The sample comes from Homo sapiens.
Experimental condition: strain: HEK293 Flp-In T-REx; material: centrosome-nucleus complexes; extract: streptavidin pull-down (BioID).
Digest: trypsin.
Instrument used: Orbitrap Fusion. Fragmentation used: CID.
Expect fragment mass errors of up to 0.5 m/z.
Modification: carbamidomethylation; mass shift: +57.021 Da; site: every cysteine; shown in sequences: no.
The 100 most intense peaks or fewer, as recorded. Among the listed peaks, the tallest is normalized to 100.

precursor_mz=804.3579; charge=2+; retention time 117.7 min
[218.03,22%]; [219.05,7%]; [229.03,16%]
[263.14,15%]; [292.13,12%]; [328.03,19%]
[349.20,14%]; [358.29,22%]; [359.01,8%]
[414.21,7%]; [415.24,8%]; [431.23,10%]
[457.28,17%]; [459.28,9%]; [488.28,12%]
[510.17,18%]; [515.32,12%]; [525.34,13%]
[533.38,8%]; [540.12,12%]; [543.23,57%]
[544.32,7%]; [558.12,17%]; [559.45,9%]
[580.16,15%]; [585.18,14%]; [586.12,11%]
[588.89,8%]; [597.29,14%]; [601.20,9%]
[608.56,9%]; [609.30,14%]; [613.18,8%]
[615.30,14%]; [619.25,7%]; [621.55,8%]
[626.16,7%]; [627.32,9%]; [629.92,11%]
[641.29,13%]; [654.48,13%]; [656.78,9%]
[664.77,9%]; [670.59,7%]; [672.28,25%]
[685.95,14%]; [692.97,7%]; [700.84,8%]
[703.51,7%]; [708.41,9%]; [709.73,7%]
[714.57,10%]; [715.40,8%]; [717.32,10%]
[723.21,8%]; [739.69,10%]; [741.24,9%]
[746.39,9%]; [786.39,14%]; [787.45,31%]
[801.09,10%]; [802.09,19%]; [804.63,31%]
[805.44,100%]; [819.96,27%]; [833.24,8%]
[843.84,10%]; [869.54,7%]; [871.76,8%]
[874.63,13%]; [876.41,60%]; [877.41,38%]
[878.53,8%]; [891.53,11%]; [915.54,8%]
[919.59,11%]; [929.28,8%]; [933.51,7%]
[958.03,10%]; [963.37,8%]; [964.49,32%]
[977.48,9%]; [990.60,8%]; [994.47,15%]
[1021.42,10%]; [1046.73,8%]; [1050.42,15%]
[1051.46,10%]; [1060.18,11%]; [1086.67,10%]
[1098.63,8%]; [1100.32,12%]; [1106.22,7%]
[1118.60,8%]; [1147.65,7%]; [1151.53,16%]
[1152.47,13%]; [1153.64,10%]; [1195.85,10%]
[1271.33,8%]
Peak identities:
m/z 292.13: y2
m/z 349.20: y3
m/z 876.41: y8
m/z 963.37: y9
m/z 1050.42: y10
m/z 1151.53: y11
m/z 229.03: b2
m/z 358.29: b3
m/z 457.28: b4
m/z 627.32: b6-H2O
m/z 877.41: y8 isotope
m/z 1051.46: y10 isotope
m/z 1152.47: y11 isotope
Assignment: DIEVTSSPDDSIGCL [favoured, 80%]; else none of these [outside chance, 20%]
Precursor neutral mass: 1606.701 Da